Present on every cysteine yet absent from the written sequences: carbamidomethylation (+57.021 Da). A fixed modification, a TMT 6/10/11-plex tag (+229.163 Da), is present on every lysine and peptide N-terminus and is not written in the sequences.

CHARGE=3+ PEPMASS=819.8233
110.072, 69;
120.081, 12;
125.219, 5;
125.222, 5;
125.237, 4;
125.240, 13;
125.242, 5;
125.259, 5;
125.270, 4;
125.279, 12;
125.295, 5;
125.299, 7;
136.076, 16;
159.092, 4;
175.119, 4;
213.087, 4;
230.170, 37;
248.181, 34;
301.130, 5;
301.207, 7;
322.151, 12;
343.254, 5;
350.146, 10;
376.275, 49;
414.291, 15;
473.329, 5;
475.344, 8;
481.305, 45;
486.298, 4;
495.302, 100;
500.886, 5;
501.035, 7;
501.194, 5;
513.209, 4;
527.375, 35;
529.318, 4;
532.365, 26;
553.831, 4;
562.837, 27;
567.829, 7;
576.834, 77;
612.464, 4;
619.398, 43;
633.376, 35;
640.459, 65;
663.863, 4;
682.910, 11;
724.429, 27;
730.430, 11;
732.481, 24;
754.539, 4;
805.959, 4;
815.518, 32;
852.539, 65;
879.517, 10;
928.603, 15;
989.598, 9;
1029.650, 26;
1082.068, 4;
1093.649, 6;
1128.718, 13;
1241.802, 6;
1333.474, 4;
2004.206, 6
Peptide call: ALLLPDHYLVTIM(+15.99)LSGVK 99%
Modified residues: oxidation on M13
Theoretical neutral mass: 2456.4482 Da
Intensity explained: 76%
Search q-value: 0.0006
Neutral mass: 2456.448 Da
Order not shown by the fragments: P5-D6, T11-I12
Fragment annotation:
b7 2+ 495.302
b8 2+ 576.834
immonium H 110.072
b6 852.539
b4 640.459
y1 376.275
y4 619.398
cleaved tag 230.170
b3 527.375
b9 2+ 633.376
y6-CH4SO 815.518
b11-H2O 2+ 724.429
y8-CH4SO 1029.650
y3 532.365
y5 732.481
immonium Y 136.076
y7-CH4SO 928.603
b2 414.291
y9-CH4SO 1128.718
b10 2+ 682.910
int PDH 350.146
y6 879.517
b7 989.598
y2 475.344
b1 301.207
b8-H2O 2+ 567.829
y8 1093.649
y10-CH4SO 1241.802
int HY 301.130
int PD 213.087
int PDHY 513.209
a4 612.464
b7-H2O 2+ 486.298

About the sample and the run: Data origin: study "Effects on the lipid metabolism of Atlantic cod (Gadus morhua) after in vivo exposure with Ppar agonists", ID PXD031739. The sample originates from Gadus morhua. Juvenile male Atlantic cod were injected with the Ppar agonists WY-14,643 or GW501516 at low and high dose, or with solvent control. Liver proteomics with TMT 10-plex labelling was used to study effects on lipid metabolism. Experimental condition: material: liver. The protease here was trypsin. Peptides were fragmented with HCD and the spectra were recorded on Q Exactive.